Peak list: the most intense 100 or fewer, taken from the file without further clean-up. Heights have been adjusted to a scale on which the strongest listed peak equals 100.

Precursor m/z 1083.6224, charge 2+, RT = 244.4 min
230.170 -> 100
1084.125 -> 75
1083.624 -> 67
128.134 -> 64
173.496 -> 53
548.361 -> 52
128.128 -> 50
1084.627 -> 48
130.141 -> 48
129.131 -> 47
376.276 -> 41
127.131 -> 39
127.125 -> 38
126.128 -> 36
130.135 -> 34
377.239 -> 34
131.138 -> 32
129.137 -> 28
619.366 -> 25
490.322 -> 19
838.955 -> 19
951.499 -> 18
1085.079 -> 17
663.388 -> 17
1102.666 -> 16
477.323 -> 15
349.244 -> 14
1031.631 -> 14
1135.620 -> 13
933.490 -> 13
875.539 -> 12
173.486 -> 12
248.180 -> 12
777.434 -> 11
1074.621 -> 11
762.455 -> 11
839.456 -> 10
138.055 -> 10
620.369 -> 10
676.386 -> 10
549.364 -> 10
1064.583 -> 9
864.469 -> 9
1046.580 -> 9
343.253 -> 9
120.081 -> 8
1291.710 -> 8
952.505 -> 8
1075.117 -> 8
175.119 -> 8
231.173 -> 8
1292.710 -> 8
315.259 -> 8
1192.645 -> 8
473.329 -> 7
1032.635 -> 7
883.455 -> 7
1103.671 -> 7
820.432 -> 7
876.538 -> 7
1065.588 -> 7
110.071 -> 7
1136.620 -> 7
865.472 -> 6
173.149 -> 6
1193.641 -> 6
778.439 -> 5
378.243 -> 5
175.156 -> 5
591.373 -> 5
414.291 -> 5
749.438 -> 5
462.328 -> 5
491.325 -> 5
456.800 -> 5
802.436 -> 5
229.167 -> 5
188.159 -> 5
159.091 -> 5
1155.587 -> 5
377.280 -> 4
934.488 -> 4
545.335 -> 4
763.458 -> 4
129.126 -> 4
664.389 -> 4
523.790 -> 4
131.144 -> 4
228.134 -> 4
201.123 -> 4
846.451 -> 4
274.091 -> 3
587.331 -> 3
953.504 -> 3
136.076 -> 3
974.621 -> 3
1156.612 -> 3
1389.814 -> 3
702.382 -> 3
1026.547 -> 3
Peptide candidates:
- [+229.1629]-FLEGTSSIAGVLVDATK[+229.1629] | 0.99
Calculated mass: 2165.2349 Da; Mass error: -2.2 ppm; Share of listed intensity explained: 83%; Bond coverage: 16 of 16; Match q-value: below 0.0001; Measured neutral mass: 2165.230 Da; Residues the ladder does not order: none
Fragment assignments: imm(F) (120.081); tag reporter (126.128); tag reporter (127.125); tag reporter (127.131); tag reporter (128.128); tag reporter (128.134); tag reporter (129.126); tag reporter (129.131); tag reporter (129.137); tag reporter (130.135); tag reporter (130.141); tag reporter (131.138); tag reporter (131.144); int. SI (201.123); int. AGV (228.134); intact tag (230.170); intact tag iso1 (231.173); a1 (349.244); y1 (376.276); b1 (377.239); y1 iso1 (377.280); b1 iso1 (378.243); a2 (462.328); y2 (477.323); b2 (490.322); b2 iso1 (491.325); y3 (548.361); y3 iso1 (549.364); a3 (591.373); b3 (619.366); b3 iso1 (620.369); y4 (663.388); y4 iso1 (664.389); b4 (676.386); a5 (749.438); y5 (762.455); y5 iso1 (763.458); b5 (777.434); b5 iso1 (778.439); b6-18 (846.451); b6 (864.469); b6 iso1 (865.472); y6 (875.539); y6 iso1 (876.538); b7-18 (933.490); b7-18 iso1 (934.488); b7 (951.499); b7 iso1 (952.505); b7 iso2 (953.504); y8 (1031.631); y8 iso1 (1032.635); b8-18 (1046.580); b8 (1064.583); b8 iso1 (1065.588); p-18^2 (1074.621); p-18^2 iso1 (1075.117); p^2 (1083.624); p^2 iso1 (1084.125); p^2 iso2 (1084.627); y9 (1102.666); y9 iso1 (1103.671); b9 (1135.620); b9 iso1 (1136.620); b10 (1192.645); b10 iso1 (1193.641); b11 (1291.710); b11 iso1 (1292.710); y12 (1389.814)

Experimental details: The biological source of the sample is Sus scrofa domesticus. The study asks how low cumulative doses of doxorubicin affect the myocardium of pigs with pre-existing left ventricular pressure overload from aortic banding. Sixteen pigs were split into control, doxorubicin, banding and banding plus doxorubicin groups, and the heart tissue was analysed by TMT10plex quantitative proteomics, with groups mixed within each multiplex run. The sample: strain: Large White; material: myocardial tissue. Digestion: trypsin. Note that the data were acquired on Orbitrap Fusion with HCD fragmentation.